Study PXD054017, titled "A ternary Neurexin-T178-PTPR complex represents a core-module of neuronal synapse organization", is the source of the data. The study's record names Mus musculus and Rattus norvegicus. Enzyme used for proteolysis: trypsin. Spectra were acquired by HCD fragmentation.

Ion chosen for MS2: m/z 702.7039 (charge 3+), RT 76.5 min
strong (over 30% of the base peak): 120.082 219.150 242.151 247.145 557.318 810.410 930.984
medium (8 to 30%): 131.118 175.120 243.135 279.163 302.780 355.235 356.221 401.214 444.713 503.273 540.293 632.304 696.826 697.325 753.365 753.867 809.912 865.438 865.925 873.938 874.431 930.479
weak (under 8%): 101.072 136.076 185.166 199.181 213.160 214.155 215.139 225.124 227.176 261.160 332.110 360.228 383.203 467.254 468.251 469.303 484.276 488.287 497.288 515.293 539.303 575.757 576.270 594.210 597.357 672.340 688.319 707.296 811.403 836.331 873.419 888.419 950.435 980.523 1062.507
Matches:
- FVLQLLELFDSEDPRER | very high, 99%
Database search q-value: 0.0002; Stretches of unproven order: F1-V2, F9-D10, S11-E12, P14-E16
Matched peaks: imm(Q) 101.072, imm(F) 120.082, y1 175.120, int(VL-CO) 185.166, int(LL-CO) 199.181, int(VL) 213.160, int(LQ-CO) 214.155, int(LE-CO) 215.139, a2 219.150, int(LE-H2O) 225.124, int(LL) 227.176, int(LQ) 242.151, int(LE) 243.135, b2 247.145, int(LF) 261.160, y4²⁺ 279.163, int(DSE) 332.110, int(LQL) 355.235, int(LLE) 356.221, b3 360.228, int(PRE) 383.203, y7²⁺ 444.713, int(LLEL) 469.303, int(QLLE) 484.276, b4 488.287, y4-H2O 539.303, y4-NH3 540.293, y4 557.318, y9²⁺ 575.757, y10²⁺ 632.304, y5 672.340, y11-NH3²⁺ 688.319, y11²⁺ 696.826, y11²⁺ iso1 697.325, y12²⁺ 753.365, y12²⁺ iso1 753.867, y13²⁺ 809.912, y13²⁺ iso1 810.410, y14²⁺ 873.938, y7 888.419, y15²⁺ 930.479, y15²⁺ iso1 930.984